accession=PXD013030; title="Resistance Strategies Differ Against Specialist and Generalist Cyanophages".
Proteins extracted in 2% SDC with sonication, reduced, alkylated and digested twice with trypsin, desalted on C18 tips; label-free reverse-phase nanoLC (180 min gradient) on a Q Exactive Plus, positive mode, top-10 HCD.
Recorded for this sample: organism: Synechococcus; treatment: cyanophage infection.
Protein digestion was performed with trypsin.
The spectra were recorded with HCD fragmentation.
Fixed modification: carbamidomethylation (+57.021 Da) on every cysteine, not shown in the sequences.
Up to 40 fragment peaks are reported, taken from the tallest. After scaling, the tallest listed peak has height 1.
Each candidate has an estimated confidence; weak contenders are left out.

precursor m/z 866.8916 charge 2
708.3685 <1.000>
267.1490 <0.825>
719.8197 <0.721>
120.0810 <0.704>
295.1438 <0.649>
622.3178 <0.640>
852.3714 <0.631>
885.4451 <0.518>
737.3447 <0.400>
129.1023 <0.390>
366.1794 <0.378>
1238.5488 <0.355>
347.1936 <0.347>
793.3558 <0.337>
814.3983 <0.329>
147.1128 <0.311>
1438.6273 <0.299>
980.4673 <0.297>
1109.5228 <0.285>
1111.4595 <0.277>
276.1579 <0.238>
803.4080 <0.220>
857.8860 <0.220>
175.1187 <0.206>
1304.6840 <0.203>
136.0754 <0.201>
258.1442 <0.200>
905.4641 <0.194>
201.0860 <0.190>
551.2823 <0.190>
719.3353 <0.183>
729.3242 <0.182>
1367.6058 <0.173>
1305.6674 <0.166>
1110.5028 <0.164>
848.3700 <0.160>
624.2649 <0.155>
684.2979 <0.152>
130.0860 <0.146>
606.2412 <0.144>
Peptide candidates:
- FFAEEEKN(deam)DAGFAEK [near certain, 99%]
Mods: deamidation on N8
Precursor error: +3.4 ppm
Backbone bonds with an ion: 13 of 14
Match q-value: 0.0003
Fragment annotation: y1 147.1128; y2 276.1579; y3 347.1936; y5 551.2823; y6 622.3178; y7 737.3447; y8 852.3714; y9 980.4673; y10 1109.5228; y11 1238.5488; y12 1367.6058; y12^2+ 684.2979; y13 1438.6273; y13^2+ 719.8197; y14^2+ 793.3558; b2 295.1438; b3 366.1794; b5 624.2649; b9 1111.4595; b13^2+ 729.3242; y1-H2O 129.1023; y1-NH3 130.0860; y2-H2O 258.1442; y7-H2O 719.3353; a2 267.1490; precursor-H2O^2+ 857.8860; internal-AE 201.0860; immonium F 120.0810